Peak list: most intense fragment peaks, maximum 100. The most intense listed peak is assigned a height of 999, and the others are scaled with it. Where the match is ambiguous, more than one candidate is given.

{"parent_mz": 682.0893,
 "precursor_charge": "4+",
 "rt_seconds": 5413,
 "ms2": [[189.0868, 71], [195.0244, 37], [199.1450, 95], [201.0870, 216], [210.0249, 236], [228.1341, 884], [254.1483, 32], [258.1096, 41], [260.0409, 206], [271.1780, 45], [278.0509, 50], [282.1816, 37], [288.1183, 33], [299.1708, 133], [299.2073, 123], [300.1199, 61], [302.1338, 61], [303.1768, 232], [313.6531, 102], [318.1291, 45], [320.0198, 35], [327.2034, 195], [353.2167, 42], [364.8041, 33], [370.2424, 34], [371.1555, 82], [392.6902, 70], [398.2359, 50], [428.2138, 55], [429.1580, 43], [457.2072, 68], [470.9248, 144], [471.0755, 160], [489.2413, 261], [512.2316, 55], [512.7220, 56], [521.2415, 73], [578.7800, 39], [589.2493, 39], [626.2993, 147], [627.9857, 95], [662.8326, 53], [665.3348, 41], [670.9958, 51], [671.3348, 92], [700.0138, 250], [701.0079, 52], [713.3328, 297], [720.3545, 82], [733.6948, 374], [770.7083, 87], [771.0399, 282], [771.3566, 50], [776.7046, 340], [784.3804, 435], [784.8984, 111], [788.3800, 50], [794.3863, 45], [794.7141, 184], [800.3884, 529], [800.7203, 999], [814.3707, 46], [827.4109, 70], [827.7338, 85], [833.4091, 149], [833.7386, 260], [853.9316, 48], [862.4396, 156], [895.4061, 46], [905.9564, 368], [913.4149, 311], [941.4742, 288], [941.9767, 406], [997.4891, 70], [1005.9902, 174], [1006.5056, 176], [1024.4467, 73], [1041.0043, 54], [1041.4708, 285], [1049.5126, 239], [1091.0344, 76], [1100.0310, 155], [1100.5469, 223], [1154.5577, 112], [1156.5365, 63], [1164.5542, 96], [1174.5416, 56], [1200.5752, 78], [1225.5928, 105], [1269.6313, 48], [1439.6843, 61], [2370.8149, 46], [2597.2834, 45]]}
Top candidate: GAVVAETSEASGVKDVALQEASHGEQR
Probability: 99%
Modified residues: none
Molecular formula: C112H185N35O44
Calculated monoisotopic mass: 2724.3315 Da
Backbone bonds with an ion: 21 of 26
Source protein: Uncharacterized protein (C3747_146g35, A0A2V2W7M5)
Location: 470-496
Protein's organism: Trypanosoma cruzi
Order not fixed by the main ion series: G1-A2, G12-K14, G24-E25, Q26-R27
Fragment matches:
y2 +QR 303.1768
y4 +GE 489.2413
y5 +H 626.2993
y5 2+ 313.6531
y6 +S 713.3328
y7 +A 784.3804
y7 2+ 392.6902
y8 +E 913.4149
y8 2+ 457.2072
y9 +Q 1041.4708
y9 2+ 521.2415
y10 +L 1154.5577
y11 +A 1225.5928
y12 2+ +V 662.8326
y13 +D 1439.6843
y13 2+ 720.3545
y16 2+ +GVK 862.4396
y17 2+ +S 905.9564
y18 2+ +A 941.4742
y18 3+ 627.9857
y19 2+ +E 1005.9902
y19 3+ 670.9958
y20 2+ +S 1049.5126
y20 3+ 700.0138
y21 2+ +T 1100.0310
y21 3+ 733.6948
y22 2+ +E 1164.5542
y22 3+ 776.7046
y23 3+ +A 800.3884
y24 3+ +V 833.4091
y25 +V 2597.2834
b3 +GAV 228.1341
b4 +V 327.2034
b5 +A 398.2359
y8-H2O 895.4061
y9-NH3 1024.4467
y9-H2O 2+ 512.2316
y9-NH3 2+ 512.7220
y16-NH3 2+ 853.9316
y19-NH3 2+ 997.4891
y20-NH3 2+ 1041.0043
y21-H2O 2+ 1091.0344
b14-NH3 1269.6313
a4 299.2073
a5 370.2424
internal TS 189.0868
internal VV 199.1450
internal AE 201.0870
internal QE 258.1096
internal SEA 288.1183
internal ETS-H2O 300.1199
internal AET 302.1338
internal ETS 318.1291
y19 3+ iso1 671.3348
y23 3+ iso1 800.7203
y24 3+ iso1 833.7386
y18 2+ iso1 941.9767

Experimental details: Species listed for the study: Leishmania tarentolae and Trypanosoma cruzi cruzi. The protease here was trypsin. Data were collected on Q Exactive.